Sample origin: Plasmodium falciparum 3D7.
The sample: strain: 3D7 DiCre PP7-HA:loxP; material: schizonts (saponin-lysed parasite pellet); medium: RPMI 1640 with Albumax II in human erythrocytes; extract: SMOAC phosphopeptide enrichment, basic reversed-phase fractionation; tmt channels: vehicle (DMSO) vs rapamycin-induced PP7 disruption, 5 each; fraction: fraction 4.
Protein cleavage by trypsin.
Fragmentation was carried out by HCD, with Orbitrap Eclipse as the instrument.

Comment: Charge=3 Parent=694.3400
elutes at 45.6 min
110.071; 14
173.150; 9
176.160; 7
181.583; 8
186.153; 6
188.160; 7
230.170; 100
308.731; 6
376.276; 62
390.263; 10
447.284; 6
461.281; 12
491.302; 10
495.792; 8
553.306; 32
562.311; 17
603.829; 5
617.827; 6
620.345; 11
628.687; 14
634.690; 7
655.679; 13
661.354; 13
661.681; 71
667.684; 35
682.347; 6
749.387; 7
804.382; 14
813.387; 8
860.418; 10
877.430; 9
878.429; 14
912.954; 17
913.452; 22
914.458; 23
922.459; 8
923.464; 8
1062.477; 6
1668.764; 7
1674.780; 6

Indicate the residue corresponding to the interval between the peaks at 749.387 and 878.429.
The gap is 129.042, which matches glutamate (E), residue mass 129.043.

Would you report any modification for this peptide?
Yes. Modification(s): a TMT 6/10/11-plex tag on the N-terminus, a TMT 6/10/11-plex tag on K2, phosphorylation on S5 and a TMT 6/10/11-plex tag on K11.

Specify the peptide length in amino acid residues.
Length: 11 residues.

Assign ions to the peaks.
376.276	y1 +K[TMT6plex]
491.302	y2 +D
620.345	y3 +E
749.387	y4 +E
878.429	y5 +E
461.281	b4²⁺
860.418	y5-H2O
1062.477	y7-H3PO4
495.792	b5-H3PO4²⁺
553.306	b6-H3PO4²⁺
617.827	b7-H3PO4²⁺
682.347	b8-H3PO4²⁺
804.382	b10-H3PO4²⁺
661.681	precursor-H3PO4³⁺
230.170	intact tag

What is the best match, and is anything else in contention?
[TMT6plex]-GK[TMT6plex]YNS[Phospho]DEEEDK[TMT6plex] - firm

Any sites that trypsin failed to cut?
1 missed: after K2.